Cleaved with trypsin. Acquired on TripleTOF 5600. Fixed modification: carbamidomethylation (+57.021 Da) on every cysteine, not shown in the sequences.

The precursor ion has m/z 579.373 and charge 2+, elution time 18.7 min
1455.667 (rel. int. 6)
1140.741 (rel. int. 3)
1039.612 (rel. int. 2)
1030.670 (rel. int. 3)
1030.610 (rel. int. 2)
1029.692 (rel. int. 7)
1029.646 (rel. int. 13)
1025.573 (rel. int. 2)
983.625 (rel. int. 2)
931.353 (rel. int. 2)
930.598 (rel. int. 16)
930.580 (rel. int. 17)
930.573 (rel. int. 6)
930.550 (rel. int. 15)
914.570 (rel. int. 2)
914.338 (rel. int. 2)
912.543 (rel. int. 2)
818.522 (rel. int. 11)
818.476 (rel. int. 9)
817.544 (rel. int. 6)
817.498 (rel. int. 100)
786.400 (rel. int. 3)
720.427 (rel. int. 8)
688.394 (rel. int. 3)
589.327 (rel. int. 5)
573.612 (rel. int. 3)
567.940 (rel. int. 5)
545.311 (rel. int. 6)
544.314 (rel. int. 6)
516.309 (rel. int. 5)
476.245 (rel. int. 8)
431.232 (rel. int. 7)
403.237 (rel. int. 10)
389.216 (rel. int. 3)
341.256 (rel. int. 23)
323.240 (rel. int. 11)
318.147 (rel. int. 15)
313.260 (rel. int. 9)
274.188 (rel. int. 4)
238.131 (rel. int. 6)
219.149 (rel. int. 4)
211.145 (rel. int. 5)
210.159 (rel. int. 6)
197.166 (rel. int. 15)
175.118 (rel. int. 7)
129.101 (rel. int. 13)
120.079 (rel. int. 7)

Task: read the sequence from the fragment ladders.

The precursor has m/z 579.373 and charge 2+, which gives a neutral mass of 1156.731 Da.

In the y series, reading runs from the C-terminus and begins at water plus a proton (19.018):
y1 175.118: +156.100 = R
y2 274.188: +99.070 = V
y? 720.427: +446.239 = unidentified residues
y? 817.498: +97.071 = P
y? 930.580: +113.082 = L/I
y? 1029.646: +99.066 = V
Whole peptide (MH+) minus the last y ion: 128.09 = K

Reading the b ions from the N-terminus, with a proton (1.007) as the start:
b? 341.256: +340.249 = unidentified residues
b? 983.625: +642.369 = unidentified residues
Mass difference, last b ion to MH+ minus H2O: 156.10 = R

Result: KVLP(446.239 Da)VR, incomplete where a mass is shown. Read L as L or I.

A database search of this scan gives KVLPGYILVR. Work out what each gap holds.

GYIL accounts for the 446.239 gap (calc. 446.253).
Calculated mass 1156.733 Da; observed 1156.731 Da.

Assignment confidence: almost certain
Peak labels:
175.118	y1
210.159	b2-H2O
211.145	b2-NH3
274.188	y2
313.260	a3
318.147	int. PGY
323.240	b3-H2O
341.256	b3
431.232	int. LPGY
544.314	int. PGYIL
720.427	y6
817.498	y7
930.580	y8
983.625	b9
1029.646	y9